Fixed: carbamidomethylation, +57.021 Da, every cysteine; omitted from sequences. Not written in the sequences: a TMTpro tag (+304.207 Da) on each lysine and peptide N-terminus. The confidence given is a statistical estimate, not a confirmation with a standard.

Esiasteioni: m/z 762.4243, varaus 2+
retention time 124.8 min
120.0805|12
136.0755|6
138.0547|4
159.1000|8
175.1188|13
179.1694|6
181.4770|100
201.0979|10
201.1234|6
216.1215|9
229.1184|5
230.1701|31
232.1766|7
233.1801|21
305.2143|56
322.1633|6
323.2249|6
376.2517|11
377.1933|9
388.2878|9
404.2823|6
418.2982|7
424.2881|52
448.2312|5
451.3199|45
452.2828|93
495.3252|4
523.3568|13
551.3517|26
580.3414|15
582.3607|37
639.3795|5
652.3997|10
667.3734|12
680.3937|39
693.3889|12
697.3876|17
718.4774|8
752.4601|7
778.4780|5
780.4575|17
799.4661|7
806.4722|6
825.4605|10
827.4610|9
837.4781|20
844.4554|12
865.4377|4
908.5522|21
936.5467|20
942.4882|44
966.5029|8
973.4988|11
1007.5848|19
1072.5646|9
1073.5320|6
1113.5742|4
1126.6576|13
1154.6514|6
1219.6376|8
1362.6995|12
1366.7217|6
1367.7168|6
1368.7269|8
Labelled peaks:
immonium F	120.0805
internal-VE-CO	201.1234
internal-VE	229.1184
whole tag	305.2143
a1	424.2881
y1	451.3199
b1	452.2828
a2	523.3568
b2	551.3517
y2	582.3607
a3	652.3997
b3	680.3937
y3	697.3876
a4	799.4661
b4	827.4610
y4	844.4554
b5	942.4882
y5	973.4988
y6	1072.5646
b6	1073.5320
Sequence: FVEFDMK
Reliability: 0.99
PTMs: only the fixed ones | Elemental formula: C59[13C]14H112N10[15N]4O18S | Precursor error: -0.7 ppm | Matched intensity: 49%

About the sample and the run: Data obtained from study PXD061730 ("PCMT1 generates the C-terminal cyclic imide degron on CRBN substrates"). Species listed for the study: Homo sapiens and Mus musculus. Conditions of this sample: run type: fraction series; material: hippocampus; tmt channels: wild type and Crbn knockout mice (4 each); fraction: 14. Protease: trypsin. For these measurements the instrument was Orbitrap Eclipse and fragmentation was done by HCD.